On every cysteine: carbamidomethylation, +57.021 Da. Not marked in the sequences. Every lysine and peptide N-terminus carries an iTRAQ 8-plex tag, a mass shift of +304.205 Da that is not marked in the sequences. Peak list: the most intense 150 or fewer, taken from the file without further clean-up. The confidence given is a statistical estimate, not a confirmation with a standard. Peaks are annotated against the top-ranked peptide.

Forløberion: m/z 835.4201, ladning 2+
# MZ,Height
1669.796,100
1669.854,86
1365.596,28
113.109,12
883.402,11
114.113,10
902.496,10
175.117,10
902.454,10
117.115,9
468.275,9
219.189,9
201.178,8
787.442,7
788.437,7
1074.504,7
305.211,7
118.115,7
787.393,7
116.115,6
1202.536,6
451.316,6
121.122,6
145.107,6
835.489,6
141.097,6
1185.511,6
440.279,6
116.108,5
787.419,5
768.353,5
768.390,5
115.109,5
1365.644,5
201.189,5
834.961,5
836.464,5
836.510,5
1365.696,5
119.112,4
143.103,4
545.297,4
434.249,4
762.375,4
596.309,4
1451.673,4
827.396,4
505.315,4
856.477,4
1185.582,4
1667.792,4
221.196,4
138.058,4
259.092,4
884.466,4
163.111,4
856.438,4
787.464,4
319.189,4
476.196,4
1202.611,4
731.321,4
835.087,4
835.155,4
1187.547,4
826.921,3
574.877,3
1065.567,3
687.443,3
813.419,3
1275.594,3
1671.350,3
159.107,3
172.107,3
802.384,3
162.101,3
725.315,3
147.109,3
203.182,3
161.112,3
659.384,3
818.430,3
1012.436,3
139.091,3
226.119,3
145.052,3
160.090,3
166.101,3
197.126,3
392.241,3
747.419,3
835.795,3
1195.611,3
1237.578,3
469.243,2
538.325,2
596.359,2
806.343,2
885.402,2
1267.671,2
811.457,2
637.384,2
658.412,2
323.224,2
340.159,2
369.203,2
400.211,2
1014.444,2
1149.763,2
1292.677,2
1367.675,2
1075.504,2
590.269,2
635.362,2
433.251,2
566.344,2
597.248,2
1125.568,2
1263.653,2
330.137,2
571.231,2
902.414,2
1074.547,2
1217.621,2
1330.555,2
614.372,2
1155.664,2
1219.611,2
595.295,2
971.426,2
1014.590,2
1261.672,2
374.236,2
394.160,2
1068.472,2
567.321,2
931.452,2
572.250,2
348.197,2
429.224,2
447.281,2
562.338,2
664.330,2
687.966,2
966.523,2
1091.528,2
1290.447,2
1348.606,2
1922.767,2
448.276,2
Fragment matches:
* 175.12 = y1+
* 545.30 = y4+
* 787.44 = y6+
* 902.45 = y7+
* 1074.50 = y9+
* 1202.54 = y10+
* 468.28 = b1+
* 768.39 = b4+
* 883.40 = b5+
* 1012.44 = b6+
* 400.21 = y3-NH3+
* 1185.51 = y10-NH3+
* 440.28 = a1+
* 826.92 = precursor-NH3++
* 305.21 = cleaved tag
* 113.11 = reporter ion
* 114.11 = reporter ion
* 115.11 = reporter ion
* 116.11 = reporter ion
* 116.12 = reporter ion
* 117.12 = reporter ion
* 118.12 = reporter ion
* 119.11 = reporter ion
* 121.12 = reporter ion
* 1075.50 = y9+ iso1
Sequences that fit:
  YQGDN[Deamidated]ELQLER	favoured

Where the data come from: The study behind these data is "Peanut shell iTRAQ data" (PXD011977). The sample is from Arachis hypogaea. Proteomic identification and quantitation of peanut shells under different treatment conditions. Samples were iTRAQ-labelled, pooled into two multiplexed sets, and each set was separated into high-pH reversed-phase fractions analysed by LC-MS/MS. Sample details: run type: fraction series; material: shell; extract: high-pH reversed-phase peptide fraction; itraq channels: mixed treatment conditions. The proteins were cleaved with trypsin. The spectra were recorded on TripleTOF 5600.